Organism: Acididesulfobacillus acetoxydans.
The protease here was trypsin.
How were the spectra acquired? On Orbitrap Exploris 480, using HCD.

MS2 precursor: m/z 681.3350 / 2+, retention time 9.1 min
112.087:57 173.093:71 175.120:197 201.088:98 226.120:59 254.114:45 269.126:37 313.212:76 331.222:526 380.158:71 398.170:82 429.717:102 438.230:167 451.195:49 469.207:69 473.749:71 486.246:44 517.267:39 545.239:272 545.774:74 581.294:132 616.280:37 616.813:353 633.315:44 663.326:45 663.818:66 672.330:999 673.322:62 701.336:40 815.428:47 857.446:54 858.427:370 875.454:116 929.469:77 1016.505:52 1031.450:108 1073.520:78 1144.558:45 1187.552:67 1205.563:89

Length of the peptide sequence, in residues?
A total of 13 residues.

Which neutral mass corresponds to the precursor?
A neutral mass of 1360.655 Da follows from (m/z − 1.00728) × 2.

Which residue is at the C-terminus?
Arginine, symbol R.

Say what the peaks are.
112.09 immonium R-17 | 173.09 a2 | 175.12 y1 | 201.09 b2 | 226.12 internal PQ | 254.11 b3-18 | 313.21 y2-18 | 331.22 y2 | 398.17 b5-18 | 429.72 y7-17^2+ | 438.23 y7^2+ | 469.21 b6-18 | 473.75 y8^2+ | 486.25 y4-17 | 517.27 y9^2+ | 545.24 internal PQFGD | 545.77 y10^2+ | 581.29 y11^2+ | 616.81 y12^2+ | 633.32 y5-17 | 672.33 parent-18^2+ | 701.34 internal PQFGDR | 857.45 y7-18 | 858.43 y7-17 | 875.45 y7 | 929.47 y8-17 | 1016.51 y9-17 | 1031.45 b11 | 1073.52 y10-17 | 1144.56 y11-17 | 1187.55 b12

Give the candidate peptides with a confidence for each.
EAAGSAPQFGDRR
Match confidence: high, 99%